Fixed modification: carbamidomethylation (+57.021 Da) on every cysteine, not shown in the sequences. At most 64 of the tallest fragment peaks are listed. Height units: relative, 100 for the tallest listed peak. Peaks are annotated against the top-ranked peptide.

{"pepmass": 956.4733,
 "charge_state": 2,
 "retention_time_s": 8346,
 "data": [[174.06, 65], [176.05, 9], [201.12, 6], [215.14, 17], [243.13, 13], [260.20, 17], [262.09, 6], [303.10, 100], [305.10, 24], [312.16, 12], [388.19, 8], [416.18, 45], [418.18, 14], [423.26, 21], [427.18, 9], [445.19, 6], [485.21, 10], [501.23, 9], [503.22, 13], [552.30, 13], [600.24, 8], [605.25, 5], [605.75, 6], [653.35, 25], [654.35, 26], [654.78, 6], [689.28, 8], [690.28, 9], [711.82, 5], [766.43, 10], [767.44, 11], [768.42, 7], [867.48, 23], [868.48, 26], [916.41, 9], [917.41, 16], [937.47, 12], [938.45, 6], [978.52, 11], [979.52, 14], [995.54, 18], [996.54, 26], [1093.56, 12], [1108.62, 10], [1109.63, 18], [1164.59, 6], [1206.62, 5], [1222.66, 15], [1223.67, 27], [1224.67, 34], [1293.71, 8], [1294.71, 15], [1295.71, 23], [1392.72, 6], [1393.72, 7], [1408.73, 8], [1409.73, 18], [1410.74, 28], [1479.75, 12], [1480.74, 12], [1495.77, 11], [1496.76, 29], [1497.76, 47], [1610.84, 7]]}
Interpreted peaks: 260.20: y(2), 423.26: y(3), 552.30: y(4), 653.35: y(5), 766.43: y(6), 867.48: y(7), 995.54: y(8), 1108.62: y(9), 1222.66: y(10), 1293.71: y(11), 1408.73: y(12), 1495.77: y(13), 690.28: b(6), 917.41: b(8), 978.52: y(8)-NH3, 445.19: int(ELSD)
Potential peptides:
1. (carb)-MELSDANLQTLTEYLK [80%]
2. something unlisted [20%]
Precursor neutral mass: 1910.932 Da

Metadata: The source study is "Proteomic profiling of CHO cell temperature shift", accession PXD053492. Sampled organism(s): Cricetulus griseus. The sample: strain: CHO-K1 (monoclonal antibody producing); material: cells; medium: SFM-II; treatment: temperature shift to 31 °C. Protease for the digest: trypsin. The mass spectrometer used was Orbitrap Eclipse, with HCD as the fragmentation method.